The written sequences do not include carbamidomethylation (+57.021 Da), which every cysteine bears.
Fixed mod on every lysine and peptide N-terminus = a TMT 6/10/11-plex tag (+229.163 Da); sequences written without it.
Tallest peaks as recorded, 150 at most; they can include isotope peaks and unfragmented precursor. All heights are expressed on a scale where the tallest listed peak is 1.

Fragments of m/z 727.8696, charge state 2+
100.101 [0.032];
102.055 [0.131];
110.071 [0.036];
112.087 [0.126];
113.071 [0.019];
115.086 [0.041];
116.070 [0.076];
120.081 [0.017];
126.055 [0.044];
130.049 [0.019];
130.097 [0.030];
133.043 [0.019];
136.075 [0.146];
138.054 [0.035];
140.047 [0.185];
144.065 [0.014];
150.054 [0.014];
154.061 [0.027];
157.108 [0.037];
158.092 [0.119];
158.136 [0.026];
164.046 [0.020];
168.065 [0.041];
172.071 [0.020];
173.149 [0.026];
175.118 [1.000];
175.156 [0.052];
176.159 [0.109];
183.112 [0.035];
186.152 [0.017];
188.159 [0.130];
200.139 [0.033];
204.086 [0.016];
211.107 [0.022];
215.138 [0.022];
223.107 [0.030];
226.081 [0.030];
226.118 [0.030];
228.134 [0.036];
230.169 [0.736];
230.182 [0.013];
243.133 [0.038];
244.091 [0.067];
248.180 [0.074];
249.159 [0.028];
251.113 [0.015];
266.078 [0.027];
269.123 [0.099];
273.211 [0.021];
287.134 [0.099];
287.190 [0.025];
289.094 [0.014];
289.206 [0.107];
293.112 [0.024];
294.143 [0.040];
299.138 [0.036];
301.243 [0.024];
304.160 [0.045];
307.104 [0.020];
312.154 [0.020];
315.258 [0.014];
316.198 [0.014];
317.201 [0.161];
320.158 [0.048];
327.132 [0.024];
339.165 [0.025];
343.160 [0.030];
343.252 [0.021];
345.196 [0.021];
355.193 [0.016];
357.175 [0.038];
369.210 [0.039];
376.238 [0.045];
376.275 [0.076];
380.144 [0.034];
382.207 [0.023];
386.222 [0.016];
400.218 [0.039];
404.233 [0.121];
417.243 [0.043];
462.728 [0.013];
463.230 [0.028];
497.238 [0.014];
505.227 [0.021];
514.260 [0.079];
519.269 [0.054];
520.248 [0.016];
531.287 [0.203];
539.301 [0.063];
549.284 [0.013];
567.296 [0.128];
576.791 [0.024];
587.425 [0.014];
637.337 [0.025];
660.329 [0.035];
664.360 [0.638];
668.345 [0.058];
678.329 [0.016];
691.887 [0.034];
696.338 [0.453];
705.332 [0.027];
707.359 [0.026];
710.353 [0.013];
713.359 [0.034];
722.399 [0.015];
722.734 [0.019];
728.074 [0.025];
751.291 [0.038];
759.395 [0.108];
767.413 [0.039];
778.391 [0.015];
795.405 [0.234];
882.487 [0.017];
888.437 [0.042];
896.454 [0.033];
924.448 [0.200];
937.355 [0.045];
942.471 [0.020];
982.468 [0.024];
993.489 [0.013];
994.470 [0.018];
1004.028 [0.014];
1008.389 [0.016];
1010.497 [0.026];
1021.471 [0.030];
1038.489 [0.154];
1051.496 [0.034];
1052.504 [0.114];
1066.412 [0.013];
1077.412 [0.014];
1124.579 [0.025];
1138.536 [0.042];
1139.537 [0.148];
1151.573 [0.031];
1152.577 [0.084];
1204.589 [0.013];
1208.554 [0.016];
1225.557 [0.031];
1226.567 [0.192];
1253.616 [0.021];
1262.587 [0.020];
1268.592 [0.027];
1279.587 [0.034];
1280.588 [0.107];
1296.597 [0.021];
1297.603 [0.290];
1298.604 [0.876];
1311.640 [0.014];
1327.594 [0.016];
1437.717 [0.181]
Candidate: SSYEVENLER
Est. probability: 99%
Other possibilities: nothing close
Formula: C59[13C]4H100N15[15N]O23; Theoretical neutral mass: 1453.7252 Da; Mass error: -0.4 ppm; Explained intensity: 47%; Bonds covered: 9 of 9; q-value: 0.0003; Measured neutral mass: 1453.725 Da
Ion assignments: 175.118: y1, 230.169: tag ion, 696.338: b4, 795.405: b5, 531.287: y4, 924.448: b6, 317.201: b1, 1038.489: b7, 136.075: Imm-Y, 102.055: Imm-E, 567.296: b3, 112.087: Imm-R-NH3, 404.233: b2, 158.092: y1-NH3, 759.395: y6, 289.206: a1, 287.134: y2-NH3, 514.260: y4-NH3, 539.301: a3, 668.345: a4, 304.160: y2, 376.238: a2, 417.243: y3, 1138.536: y9, 888.437: y7, 767.413: a5, 400.218: y3-NH3, 357.175: int. ENL, 157.108: y1-H2O, 660.329: y5, 1051.496: y8, 380.144: int. SYE, 896.454: a6, 1151.573: b8, 343.160: int. VEN, 1021.471: b7-NH3, 1010.497: a7, 339.165: int. ENL-H2O, 386.222: b2-H2O, 678.329: b4-H2O, 549.284: b3-H2O

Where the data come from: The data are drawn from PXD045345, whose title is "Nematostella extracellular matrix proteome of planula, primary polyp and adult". The biological material was derived from Nematostella vectensis. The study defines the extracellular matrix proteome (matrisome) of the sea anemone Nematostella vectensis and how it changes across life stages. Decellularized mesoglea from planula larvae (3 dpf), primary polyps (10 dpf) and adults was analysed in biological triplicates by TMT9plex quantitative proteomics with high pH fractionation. Sample details: material: decellularized mesoglea (extracellular matrix). Protease: trypsin. The instrument in this experiment was Q Exactive.